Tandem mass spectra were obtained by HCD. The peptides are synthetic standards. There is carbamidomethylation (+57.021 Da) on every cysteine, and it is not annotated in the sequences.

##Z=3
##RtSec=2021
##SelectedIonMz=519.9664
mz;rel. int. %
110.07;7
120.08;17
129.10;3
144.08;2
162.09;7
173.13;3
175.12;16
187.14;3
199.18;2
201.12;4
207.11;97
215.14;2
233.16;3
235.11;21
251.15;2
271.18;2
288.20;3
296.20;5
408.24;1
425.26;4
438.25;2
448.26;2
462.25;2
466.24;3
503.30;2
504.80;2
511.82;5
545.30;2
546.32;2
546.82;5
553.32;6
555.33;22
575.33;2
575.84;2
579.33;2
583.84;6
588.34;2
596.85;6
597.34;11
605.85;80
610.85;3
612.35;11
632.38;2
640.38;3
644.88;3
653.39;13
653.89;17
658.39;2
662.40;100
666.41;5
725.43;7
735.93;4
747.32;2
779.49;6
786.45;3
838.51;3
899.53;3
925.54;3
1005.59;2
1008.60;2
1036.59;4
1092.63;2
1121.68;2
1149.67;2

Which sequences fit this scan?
{"SFLTSSRLIQHIR": "firm"}

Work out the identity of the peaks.
175.12 (y1 +R); 288.20 (y2 +I); 425.26 (y3 +H); 553.32 (y4 +Q); 666.41 (y5 +I); 779.49 (y6 +L); 511.82 (y8^2 +SR); 555.33 (y9^2 +S); 605.85 (y10^2 +T); 662.40 (y11^2 +L); 735.93 (y12^2 +F); 235.11 (b2 +SF); 271.18 (y2-NH3); 408.24 (y3-NH3); 503.30 (y8-NH3^2); 1092.63 (y9-NH3); 546.82 (y9-NH3^2); 596.85 (y10-H2O^2); 597.34 (y10-NH3^2); 653.39 (y11-H2O^2); 653.89 (y11-NH3^2); 207.11 (a2); 187.14 (int(LT-CO)); 215.14 (int(LT)); 251.15 (int(HI)); 110.07 (imm. H); 120.08 (imm. F)

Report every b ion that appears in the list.
b2.

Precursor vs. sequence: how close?
By calculation the m/z is 519.9668, which means an error of -0.9 ppm.

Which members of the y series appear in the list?
y1, y2, y3, y4, y5, y6, y8, y9, y10, y11 and y12.

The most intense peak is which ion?
You are looking at y11^2 at m/z 662.40, which corresponds to the last 11 residues (LTSSRLIQHIR), charge 2+.